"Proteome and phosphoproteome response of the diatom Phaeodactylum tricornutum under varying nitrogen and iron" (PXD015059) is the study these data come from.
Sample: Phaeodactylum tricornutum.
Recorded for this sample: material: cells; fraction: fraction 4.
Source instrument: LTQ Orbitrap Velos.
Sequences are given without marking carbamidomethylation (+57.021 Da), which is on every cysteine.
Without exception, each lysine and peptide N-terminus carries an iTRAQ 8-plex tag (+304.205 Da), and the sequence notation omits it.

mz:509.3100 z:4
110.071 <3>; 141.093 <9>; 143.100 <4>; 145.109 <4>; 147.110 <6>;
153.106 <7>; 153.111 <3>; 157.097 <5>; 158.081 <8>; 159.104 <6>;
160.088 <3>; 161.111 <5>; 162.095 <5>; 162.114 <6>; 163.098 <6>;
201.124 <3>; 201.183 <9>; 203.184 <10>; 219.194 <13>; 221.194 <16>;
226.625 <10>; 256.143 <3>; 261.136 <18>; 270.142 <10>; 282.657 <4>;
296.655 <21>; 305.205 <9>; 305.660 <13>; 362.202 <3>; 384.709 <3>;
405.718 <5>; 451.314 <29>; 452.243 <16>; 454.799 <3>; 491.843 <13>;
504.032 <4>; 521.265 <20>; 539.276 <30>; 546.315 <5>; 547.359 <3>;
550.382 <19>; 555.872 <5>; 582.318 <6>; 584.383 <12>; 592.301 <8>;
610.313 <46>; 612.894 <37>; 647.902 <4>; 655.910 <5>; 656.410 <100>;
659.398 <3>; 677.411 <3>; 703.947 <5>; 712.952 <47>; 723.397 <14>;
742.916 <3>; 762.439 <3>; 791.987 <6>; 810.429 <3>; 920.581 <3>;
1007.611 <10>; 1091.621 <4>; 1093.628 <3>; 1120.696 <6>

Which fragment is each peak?
451.31 -> y1 | 550.38 -> y2 | 491.84 -> y3 2+ | 555.87 -> y4 2+ | 584.38 -> y5 2+ | 612.89 -> y6 2+ | 656.41 -> y7 2+ | 712.95 -> y8 2+ | 791.99 -> y10 2+ | 452.24 -> b1 | 539.28 -> b2 | 610.31 -> b3 | 723.40 -> b4 | 810.43 -> b5 | 742.92 -> b9 2+ | 547.36 -> y4-NH3 2+ | 647.90 -> y7-NH3 2+ | 703.95 -> y8-H2O 2+ | 521.27 -> b2-H2O | 546.32 -> b3-CH4SO | 592.30 -> b3-H2O | 659.40 -> b4-CH4SO | 582.32 -> a3 | 201.12 -> int LS

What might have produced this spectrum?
{"M(+15.99)SALSGGQKVK": "near certain"}

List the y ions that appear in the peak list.
y1, y2, y3, y4, y5, y6, y7, y8 and y10.

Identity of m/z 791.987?
The annotation at m/z 791.987 is y10 2+, which stands for the last 10 residues (SALSGGQKVK), charge 2+.